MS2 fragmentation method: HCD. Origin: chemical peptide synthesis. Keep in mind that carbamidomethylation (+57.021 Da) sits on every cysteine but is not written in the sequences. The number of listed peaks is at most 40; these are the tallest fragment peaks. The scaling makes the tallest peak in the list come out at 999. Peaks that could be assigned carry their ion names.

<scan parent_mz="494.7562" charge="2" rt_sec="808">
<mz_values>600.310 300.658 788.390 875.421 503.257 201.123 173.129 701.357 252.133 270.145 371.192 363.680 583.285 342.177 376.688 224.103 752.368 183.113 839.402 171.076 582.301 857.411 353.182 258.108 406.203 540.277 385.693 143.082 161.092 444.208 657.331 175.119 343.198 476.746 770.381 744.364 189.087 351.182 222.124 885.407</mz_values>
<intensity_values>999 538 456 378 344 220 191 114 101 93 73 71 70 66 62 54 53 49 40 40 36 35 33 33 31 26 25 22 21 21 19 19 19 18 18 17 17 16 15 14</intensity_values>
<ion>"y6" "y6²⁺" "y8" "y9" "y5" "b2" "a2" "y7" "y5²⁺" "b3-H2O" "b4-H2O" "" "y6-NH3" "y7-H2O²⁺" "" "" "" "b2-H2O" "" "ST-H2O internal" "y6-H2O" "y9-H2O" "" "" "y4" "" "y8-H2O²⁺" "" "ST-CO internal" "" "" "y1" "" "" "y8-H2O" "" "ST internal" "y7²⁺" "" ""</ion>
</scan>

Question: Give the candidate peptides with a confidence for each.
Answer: ISSTPPSGSR (confident)

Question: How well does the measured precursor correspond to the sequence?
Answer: theoretical_mz=494.7565; error=-0.7 ppm.